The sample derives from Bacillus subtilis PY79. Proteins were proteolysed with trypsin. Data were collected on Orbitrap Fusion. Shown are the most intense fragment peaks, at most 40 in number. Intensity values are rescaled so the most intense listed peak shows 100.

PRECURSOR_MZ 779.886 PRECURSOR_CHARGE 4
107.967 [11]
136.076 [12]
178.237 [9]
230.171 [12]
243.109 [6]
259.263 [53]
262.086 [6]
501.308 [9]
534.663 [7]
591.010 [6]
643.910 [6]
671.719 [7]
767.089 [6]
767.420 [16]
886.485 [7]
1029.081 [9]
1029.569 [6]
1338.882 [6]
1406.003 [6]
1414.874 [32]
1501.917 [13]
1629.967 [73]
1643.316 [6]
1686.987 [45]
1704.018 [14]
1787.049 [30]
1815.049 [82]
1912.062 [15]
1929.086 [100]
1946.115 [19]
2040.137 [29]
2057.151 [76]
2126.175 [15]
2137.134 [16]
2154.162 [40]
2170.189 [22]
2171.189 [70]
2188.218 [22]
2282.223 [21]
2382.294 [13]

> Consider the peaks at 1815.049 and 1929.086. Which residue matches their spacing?
The spacing comes out at 114.037. That corresponds to asparagine (N), residue mass 114.043.

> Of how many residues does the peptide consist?
20 residues.

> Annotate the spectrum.
b5(2+) 643.910, b6 +Q 1414.874, b7 +S 1501.917, b7(3+) 501.308, b8 +Q 1629.967, b9 +G 1686.987, b10 +Q 1815.049, b11 +N 1929.086, b12 +Q 2057.151, b12(2+) 1029.081, b13 +N 2171.189, b14(3+) +Q 767.089, b11-NH3 1912.062, b12-NH3 2040.137, b13-NH3 2154.162, b14-NH3 2282.223, b15-CH4SO 2382.294, a10 1787.049, internal-NQ 243.109, internal-M[+15.9949]N 262.086, immonium Y 136.076, intact tag 230.171

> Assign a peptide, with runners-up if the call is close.
[+229.1629]-K[+229.1629]NNK[+229.1629]NQSQGQNQNQM[+15.9949]NNM[+15.9949]NY [98%]

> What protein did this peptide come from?
Uncharacterized spore protein YtfJ (ytfJ, O34806), residues 132 to 151.

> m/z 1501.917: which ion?
The peak at m/z 1501.917 comes from b7, that is, the first 7 residues (KNNKNQS), charge 1+.